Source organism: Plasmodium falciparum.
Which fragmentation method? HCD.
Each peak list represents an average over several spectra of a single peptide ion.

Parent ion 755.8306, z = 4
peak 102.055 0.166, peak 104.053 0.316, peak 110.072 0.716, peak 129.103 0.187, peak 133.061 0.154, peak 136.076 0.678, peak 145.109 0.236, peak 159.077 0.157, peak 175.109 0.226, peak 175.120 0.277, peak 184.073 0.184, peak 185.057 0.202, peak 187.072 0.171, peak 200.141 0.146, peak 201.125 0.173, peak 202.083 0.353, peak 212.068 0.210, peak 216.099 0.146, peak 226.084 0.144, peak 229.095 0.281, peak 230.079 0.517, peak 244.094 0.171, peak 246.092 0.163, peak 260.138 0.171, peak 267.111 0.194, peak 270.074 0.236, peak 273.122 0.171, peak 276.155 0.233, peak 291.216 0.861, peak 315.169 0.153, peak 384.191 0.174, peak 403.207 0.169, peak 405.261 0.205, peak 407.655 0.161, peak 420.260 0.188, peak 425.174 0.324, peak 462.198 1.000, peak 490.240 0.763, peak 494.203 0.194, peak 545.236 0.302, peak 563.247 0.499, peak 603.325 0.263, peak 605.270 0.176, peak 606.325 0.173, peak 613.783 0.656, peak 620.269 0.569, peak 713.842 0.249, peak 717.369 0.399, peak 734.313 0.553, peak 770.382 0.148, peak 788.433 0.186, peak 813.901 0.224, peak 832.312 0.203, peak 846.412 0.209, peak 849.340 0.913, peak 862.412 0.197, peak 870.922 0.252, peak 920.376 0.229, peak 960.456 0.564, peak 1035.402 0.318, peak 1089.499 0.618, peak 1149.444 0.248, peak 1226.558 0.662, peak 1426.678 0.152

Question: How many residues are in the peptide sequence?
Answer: Residue count: 26.

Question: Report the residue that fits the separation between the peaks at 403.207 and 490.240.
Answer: The separation is 87.033, consistent with serine (S) at residue mass 87.032.

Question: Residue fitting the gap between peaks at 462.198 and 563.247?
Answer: The residue matching the gap of 101.049 is threonine (T), residue mass 101.048.

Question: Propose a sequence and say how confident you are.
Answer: (itraq4)-DSDTGNDADNMNSLSIHENENISNNR, secure

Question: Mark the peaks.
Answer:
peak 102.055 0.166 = imm. E, peak 104.053 0.316 = imm. M, peak 110.072 0.716 = imm. H, peak 129.103 0.187 = unknown, peak 133.061 0.154 = unknown, peak 136.076 0.678 = unknown, peak 145.109 0.236 = tag ion, peak 159.077 0.157 = TG internal, peak 175.109 0.226 = unknown, peak 175.120 0.277 = y1, peak 184.073 0.184 = NS-H2O internal, peak 185.057 0.202 = unknown, peak 187.072 0.171 = DA internal, peak 200.141 0.146 = unknown, peak 201.125 0.173 = SL internal, peak 202.083 0.353 = NS internal, peak 212.068 0.210 = unknown, peak 216.099 0.146 = EN-CO internal, peak 226.084 0.144 = EN-H2O internal, peak 229.095 0.281 = NN internal, peak 230.079 0.517 = ND internal, peak 244.094 0.171 = EN internal, peak 246.092 0.163 = NM internal, peak 260.138 0.171 = b1, peak 267.111 0.194 = HE internal, peak 270.074 0.236 = unknown, peak 273.122 0.171 = TGN internal, peak 276.155 0.233 = unknown, peak 291.216 0.861 = unknown, peak 315.169 0.153 = NSL internal, peak 384.191 0.174 = unknown, peak 403.207 0.169 = y3, peak 405.261 0.205 = unknown, peak 407.655 0.161 = unknown, peak 420.260 0.188 = unknown, peak 425.174 0.324 = unknown, peak 462.198 1.000 = b3, peak 490.240 0.763 = y4, peak 494.203 0.194 = unknown, peak 545.236 0.302 = unknown, peak 563.247 0.499 = b4, peak 603.325 0.263 = y5, peak 605.270 0.176 = y10-NH3++, peak 606.325 0.173 = unknown, peak 613.783 0.656 = y10++, peak 620.269 0.569 = b5, peak 713.842 0.249 = y12++, peak 717.369 0.399 = y6, peak 734.313 0.553 = b6, peak 770.382 0.148 = y13++, peak 788.433 0.186 = unknown, peak 813.901 0.224 = y14++, peak 832.312 0.203 = b7-NH3, peak 846.412 0.209 = y7, peak 849.340 0.913 = b7, peak 862.412 0.197 = y15-NH3++, peak 870.922 0.252 = y15++, peak 920.376 0.229 = b8, peak 960.456 0.564 = y8, peak 1035.402 0.318 = b9, peak 1089.499 0.618 = y9, peak 1149.444 0.248 = b10, peak 1226.558 0.662 = y10, peak 1426.678 0.152 = y12

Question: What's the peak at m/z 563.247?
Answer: m/z 563.247 represents b4, namely the first 4 residues (DSDT), charge 1+.

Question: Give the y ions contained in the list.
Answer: y1, y3, y4, y5, y6, y7, y8, y9, y10, y12, y13, y14 and y15.